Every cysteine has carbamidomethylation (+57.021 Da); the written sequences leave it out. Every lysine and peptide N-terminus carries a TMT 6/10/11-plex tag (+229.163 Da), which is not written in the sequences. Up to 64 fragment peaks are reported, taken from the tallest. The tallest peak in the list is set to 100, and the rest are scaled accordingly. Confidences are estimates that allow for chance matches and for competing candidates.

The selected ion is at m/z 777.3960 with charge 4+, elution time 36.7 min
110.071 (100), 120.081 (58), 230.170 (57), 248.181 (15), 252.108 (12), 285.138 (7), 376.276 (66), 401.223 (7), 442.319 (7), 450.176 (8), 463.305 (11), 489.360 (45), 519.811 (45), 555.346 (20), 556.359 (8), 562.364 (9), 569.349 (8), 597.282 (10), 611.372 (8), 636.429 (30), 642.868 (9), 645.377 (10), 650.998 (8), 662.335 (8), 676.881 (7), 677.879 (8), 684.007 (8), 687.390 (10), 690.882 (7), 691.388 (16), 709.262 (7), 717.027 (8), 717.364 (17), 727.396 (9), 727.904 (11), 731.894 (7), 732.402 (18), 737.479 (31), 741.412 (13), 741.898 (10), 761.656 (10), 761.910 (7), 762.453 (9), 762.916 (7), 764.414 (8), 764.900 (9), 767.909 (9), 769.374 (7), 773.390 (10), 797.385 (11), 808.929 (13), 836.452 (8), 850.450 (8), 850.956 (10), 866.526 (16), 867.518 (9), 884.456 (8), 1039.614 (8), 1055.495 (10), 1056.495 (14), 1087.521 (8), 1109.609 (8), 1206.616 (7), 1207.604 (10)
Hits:
1. LVRPEVDVM(+15.99)CTAFHD(-18.01)NEETFLK (leaning)
2. LVRPEVDVM(+15.99)CTAFHDNE(-18.01)ETFLK (doubtful)
Species: Homo sapiens
Neutral mass: 3105.555 Da
Identified fragments for the first candidate:
110.071: Imm-H
120.081: Imm-F
230.170: tag ion
376.276: y(1)
442.319: b(2)
489.360: y(2)
519.811: b(7)++
569.349: b(8)++
636.429: y(3)
642.868: b(9)++
737.479: y(4)
764.900: b(11)-NH3++
773.390: b(11)++
808.929: b(12)++
866.526: y(5)
1056.495: b(16)++
1109.609: y(7)
1206.616: y(8)

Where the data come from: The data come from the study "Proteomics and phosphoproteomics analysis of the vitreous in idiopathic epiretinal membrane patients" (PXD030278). The sample analysed here came from Homo sapiens. Experimental condition: material: vitreous humor. The peptides come from proteins digested with trypsin. MS/MS on Orbitrap Exploris 480, fragmentation by HCD.